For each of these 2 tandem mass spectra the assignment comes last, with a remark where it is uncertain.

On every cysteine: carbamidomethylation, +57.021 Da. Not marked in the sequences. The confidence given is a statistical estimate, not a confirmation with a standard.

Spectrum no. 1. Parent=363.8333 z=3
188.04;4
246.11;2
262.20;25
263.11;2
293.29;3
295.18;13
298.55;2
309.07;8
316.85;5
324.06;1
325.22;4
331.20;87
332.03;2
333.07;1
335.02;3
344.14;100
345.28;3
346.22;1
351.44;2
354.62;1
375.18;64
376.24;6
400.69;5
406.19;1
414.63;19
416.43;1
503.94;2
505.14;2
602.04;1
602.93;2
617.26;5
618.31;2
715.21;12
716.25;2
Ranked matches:
1. S(ph)RT(ph)PLISR [0.98]
Formula: C39H74N14O18P2; Intensity explained: 61%; Backbone bonds with an ion: 3 of 7; Stretches of unproven order: S1-T3, P4-L5, S7-R8
Labelled peaks:
188.04,y3²⁺
262.20,y2
309.07,b5-H3PO4²⁺
331.20,prec-H3PO4³⁺
335.02,y6-H3PO4²⁺
375.18,y3
376.24,y3 M+1
414.63,b6²⁺
505.14,b3
617.26,b5-H3PO4
618.31,b5-H3PO4 M+1
715.21,b5
716.25,b5 M+1

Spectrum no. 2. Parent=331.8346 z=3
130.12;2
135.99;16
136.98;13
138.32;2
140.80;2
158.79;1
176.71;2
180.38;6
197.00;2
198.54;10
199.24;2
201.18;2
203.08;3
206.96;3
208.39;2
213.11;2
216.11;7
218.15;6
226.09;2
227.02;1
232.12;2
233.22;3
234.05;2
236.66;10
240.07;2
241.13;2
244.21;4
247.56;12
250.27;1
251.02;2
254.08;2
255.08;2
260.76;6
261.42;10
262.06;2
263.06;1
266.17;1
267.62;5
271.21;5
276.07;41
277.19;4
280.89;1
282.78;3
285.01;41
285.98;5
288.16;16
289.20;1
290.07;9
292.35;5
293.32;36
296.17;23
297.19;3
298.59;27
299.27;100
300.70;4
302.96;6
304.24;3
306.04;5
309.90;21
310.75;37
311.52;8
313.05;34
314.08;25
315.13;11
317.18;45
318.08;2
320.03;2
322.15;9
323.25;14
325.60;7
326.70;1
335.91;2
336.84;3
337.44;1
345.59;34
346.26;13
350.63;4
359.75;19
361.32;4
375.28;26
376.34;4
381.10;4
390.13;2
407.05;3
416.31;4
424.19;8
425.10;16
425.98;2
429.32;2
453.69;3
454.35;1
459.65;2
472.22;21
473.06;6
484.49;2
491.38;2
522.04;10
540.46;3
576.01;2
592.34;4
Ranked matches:
1. SRT(ph)PPVTR [0.70]
2. S(ph)RTPPVTR [0.30]
The site of the modification is ambiguous.
Labelled peaks (top candidate):
216.11,a2
226.09,b2-H2O
236.66,y4²⁺
261.42,b4²⁺ or b5-H3PO4²⁺
276.07,y2
285.01,y5²⁺
299.27,prec-H3PO4³⁺
359.75,b6²⁺
361.32,b7-H3PO4²⁺
375.28,y3
376.34,y3 M+1
407.05,b3-H2O
424.19,b4-H3PO4
425.10,b3
425.98,b3 M+1
453.69,y7²⁺
472.22,y4
473.06,y4 M+1
522.04,b4

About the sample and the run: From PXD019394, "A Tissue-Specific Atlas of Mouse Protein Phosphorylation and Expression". The material is from Mus musculus. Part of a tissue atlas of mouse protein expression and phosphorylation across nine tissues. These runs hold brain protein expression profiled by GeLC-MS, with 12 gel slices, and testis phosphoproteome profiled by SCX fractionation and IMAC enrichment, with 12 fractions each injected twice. Cleavage enzyme: trypsin. Fragmentation: CID; instrument: LTQ Orbitrap. MS2 resolution: low (0.5 m/z tolerance).